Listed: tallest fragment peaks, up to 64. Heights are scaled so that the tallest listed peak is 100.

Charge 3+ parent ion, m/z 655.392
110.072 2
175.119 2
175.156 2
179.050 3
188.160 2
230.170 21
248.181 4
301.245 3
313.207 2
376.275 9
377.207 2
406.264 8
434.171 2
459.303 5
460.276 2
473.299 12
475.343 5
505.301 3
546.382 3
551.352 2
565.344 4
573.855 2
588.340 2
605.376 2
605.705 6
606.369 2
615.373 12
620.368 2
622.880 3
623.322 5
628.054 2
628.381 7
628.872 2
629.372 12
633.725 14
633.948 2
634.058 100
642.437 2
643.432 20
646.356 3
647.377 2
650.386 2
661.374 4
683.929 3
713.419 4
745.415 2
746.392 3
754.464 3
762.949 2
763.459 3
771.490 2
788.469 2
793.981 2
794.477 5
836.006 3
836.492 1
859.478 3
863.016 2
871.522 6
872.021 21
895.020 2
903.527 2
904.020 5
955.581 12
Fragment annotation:
376.275 → y1 +K(tmt)
475.343 → y2 +V
546.382 → y3 +A
643.432 → y4 +P
771.490 → y5 +Q
955.581 → y7 +PS
794.477 → y10^2 +FQK(tmt)
377.207 → b1 +(tmt)-M(ox)
505.301 → b4^2 +FQK(tmt)
661.374 → b7^2 +PSQ
745.415 → b9^2 +PA
754.464 → y5-NH3
460.276 → b2-CH4SO
588.340 → b6-H2O^2
634.058 → parent-CH4SO^3
230.170 → tag ion
Likeliest peptide: (tmt)-M(ox)FQK(tmt)PSQPAVK(tmt)
ID confidence: 0.99
Could also be: none
Mods: a TMT 6/10/11-plex tag on the N-terminus, oxidation on M1, a TMT 6/10/11-plex tag on K4 and a TMT 6/10/11-plex tag on K11
Chemical formula: C81[13C]12H153N18[15N]3O22S
Theoretical neutral mass: 1963.1533 Da
Explained intensity: 50%
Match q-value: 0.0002
Precursor neutral mass: 1963.154 Da
Order taken from the database: F2-K4, P5-S6

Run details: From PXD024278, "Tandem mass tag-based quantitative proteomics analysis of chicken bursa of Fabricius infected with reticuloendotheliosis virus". In terms of species, the sample is from Gallus gallus. Conditions of this sample: strain: specific-pathogen-free chicken; material: bursa of Fabricius; fraction: 5. enzyme=trypsin. Peptides were fragmented with HCD and the spectra were recorded on Q Exactive Plus.